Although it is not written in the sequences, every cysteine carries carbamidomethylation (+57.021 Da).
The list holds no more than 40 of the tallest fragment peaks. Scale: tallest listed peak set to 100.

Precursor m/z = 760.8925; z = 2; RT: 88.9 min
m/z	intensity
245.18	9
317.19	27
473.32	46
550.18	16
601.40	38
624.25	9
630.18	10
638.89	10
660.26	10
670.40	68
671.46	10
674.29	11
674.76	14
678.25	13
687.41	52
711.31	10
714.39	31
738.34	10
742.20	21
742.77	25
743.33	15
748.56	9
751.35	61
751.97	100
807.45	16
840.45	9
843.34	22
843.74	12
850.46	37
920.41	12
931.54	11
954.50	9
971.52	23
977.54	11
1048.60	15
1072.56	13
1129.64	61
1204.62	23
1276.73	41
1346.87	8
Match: FPFGTQELQGVAAR [0.99]
Modifications: none
Monoisotopic mass: 1519.7783 Da
Precursor mass error: -5.2 ppm
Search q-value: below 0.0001
From protein: glycine--tRNA ligase (AB1Y20_013102, A0AB34IK99)
Location: 451-464
Organism: Prymnesium parvum
Precursor neutral mass: 1519.770 Da
Assigned peaks:
| m/z | ion |
|---|---|
| 317.19 | y3 +AAR |
| 473.32 | y5 +GV |
| 601.40 | y6 +Q |
| 714.39 | y7 +L |
| 843.34 | y8 +E |
| 971.52 | y9 +Q |
| 1072.56 | y10 +T |
| 1129.64 | y11 +G |
| 1276.73 | y12 +F |
| 638.89 | y12 2+ |
| 687.41 | y13 2+ +P |
| 245.18 | b2 +FP |
| 550.18 | b5 +FGT |
| 678.25 | b6 +Q |
| 807.45 | b7 +E |
| 920.41 | b8 +L |
| 1048.60 | b9 +Q |
| 1204.62 | b11 +GV |
| 1346.87 | b13 +AA |
| 954.50 | y9-NH3 |
| 660.26 | b6-H2O |
| 751.97 | precursor-H2O 2+ |

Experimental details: Species of origin: Prymnesium parvum. Sample details: strain: 12B1; material: lyophilized cell pellet; extract: tryptic peptides (urea/SDS lysate). Protein digestion was performed with trypsin. Which instrument and fragmentation? Orbitrap Fusion and CID. MS2 resolution: low (0.5 m/z tolerance).